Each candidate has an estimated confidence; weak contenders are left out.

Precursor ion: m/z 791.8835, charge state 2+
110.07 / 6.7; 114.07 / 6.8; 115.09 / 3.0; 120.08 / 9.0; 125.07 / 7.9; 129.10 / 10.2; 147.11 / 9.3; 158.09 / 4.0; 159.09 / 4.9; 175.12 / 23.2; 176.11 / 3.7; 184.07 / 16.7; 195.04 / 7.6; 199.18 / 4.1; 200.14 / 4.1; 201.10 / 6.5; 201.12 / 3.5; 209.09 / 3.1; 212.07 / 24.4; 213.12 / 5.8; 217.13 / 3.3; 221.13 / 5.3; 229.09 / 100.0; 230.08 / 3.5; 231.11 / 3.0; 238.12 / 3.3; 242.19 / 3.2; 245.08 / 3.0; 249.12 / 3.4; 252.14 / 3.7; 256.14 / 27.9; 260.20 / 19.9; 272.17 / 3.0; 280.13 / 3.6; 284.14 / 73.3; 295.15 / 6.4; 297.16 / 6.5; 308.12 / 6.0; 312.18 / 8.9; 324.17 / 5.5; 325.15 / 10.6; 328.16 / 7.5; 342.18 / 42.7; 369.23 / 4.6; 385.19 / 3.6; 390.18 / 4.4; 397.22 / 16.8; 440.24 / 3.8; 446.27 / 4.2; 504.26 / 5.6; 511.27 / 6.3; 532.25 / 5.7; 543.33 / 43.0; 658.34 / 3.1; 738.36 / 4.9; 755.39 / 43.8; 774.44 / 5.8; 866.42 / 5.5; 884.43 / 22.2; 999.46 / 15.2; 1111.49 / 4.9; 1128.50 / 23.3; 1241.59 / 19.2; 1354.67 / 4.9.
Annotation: 175.12 is y1+ +R, 312.18 is y2+ +H, 440.24 is y3+ +Q, 511.27 is y4+ +A, 658.34 is y5+ +F, 755.39 is y6+ +P, 884.43 is y7+ +E, 999.46 is y8+ +D, 1128.50 is y9+ +E, 1241.59 is y10+ +L, 1354.67 is y11+ +L, 229.09 is b2+ +NN, 342.18 is b3+ +L, 158.09 is y1-NH3+, 295.15 is y2-NH3+, 738.36 is y6-NH3+, 866.42 is y7-H2O+, 212.07 is b2-NH3+, 324.17 is b3-H2O+, 325.15 is b3-NH3+, 201.10 is a2+, 245.08 is int(ED), 110.07 is Imm-H, 120.08 is Imm-F
Proposed sequence: NNLLEDEPFAQHR - 99%
Mods: none | Chemical formula: C68H103N21O23 | Error: -0.7 ppm | Measured neutral mass: 1581.752 Da | Order taken from the database: none

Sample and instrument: Taxon: Rattus norvegicus. Conditions of this sample: method: nanoLC-MS/MS, data-dependent acquisition, label-free. The peptides result from digestion with trypsin.